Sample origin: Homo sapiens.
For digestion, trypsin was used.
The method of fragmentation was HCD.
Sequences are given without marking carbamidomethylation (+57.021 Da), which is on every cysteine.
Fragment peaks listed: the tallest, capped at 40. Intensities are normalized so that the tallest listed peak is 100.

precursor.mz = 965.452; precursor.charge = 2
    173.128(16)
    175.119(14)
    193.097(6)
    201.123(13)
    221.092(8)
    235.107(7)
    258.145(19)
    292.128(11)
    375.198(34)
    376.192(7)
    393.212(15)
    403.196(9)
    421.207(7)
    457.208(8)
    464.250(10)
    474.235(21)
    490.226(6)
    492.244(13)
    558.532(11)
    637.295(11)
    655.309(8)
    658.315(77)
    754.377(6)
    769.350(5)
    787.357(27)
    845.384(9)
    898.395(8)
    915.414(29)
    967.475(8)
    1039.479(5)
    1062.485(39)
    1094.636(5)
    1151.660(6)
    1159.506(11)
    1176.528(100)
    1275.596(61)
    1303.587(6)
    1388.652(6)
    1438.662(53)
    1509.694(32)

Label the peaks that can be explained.
173.128 → a2
175.119 → y1
193.097 → int. GY-28
201.123 → b2
221.092 → int. GY
235.107 → int. YA
258.145 → b3
292.128 → int. GYA
375.198 → y3
393.212 → a4
403.196 → b4-18
421.207 → b4
464.250 → a5
474.235 → b5-18
490.226 → y4
492.244 → b5
637.295 → b6-18
655.309 → b6
658.315 → y6
754.377 → b7
769.350 → y7-18
787.357 → y7
898.395 → y8-17
915.414 → y8
1062.485 → y9
1159.506 → y10-17
1176.528 → y10
1275.596 → y11
1438.662 → y12
1509.694 → y13

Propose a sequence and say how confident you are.
SLGYAYVNFQQ[Deamidated]PADAER
Estimated confidence: almost certain, 99%

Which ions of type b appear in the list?
b2, b3, b4, b5, b6 and b7.

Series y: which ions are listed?
y1, y3, y4, y6, y7, y8, y9, y10, y11, y12 and y13.